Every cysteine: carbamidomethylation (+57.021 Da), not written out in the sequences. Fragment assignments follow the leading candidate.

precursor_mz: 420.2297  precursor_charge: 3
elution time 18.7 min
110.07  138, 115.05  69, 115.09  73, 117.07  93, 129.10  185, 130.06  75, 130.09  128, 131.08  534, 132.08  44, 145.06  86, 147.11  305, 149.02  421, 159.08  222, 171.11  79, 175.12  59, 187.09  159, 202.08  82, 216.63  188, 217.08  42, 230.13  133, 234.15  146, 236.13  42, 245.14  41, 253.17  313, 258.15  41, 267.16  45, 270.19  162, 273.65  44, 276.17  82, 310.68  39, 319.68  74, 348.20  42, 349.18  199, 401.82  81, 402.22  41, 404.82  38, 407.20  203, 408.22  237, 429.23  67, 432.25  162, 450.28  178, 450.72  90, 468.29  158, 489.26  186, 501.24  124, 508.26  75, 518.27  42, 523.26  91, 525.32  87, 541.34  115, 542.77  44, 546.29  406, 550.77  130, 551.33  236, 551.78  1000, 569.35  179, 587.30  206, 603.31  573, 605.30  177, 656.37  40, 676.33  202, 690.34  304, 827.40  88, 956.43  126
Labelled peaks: 147.11 (y1 +K), 234.15 (y2 +S), 432.25 (y4 +PT), 216.63 (y4^2+), 489.26 (y5 +G), 245.14 (y5^2+), 546.29 (y6 +G), 273.65 (y6^2+), 603.31 (y7 +G), 690.34 (y8 +S), 270.19 (b2 +LR), 468.29 (b4 +PT), 569.35 (b5 +T), 656.37 (b6 +S), 129.10 (y1-H2O), 130.09 (y1-NH3), 236.13 (y5-H2O^2+), 253.17 (b2-NH3), 175.12 (b3-H2O^2+), 450.28 (b4-H2O), 551.33 (b5-H2O), 276.17 (b5-H2O^2+), 319.68 (b6-H2O^2+), 348.20 (b7-H2O^2+), 541.34 (a5), 115.05 (internal GG), 117.07 (internal SG-CO), 145.06 (internal SG), 202.08 (internal SGG)
Interpretation: LRPTTSGGGPTSK, probability 99%
Modified residues: none
Molecular formula: C52H91N17O19
Monoisotopic mass: 1257.6677 Da
Share of listed intensity explained: 46%
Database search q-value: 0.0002
Organism: Toxoplasma gondii
Order taken from the database: L1-R2, P3-T4, P10-T11

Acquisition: Species of origin: Toxoplasma gondii RH. Experimental condition: strain: RH Δku80 TATi; material: tachyzoites; treatment: biotin; dose: 150 µM; time: 24 h; medium: ED1 medium in human foreskin fibroblasts; extract: streptavidin pulldown. The digestion used trypsin. Instrument | Q Exactive.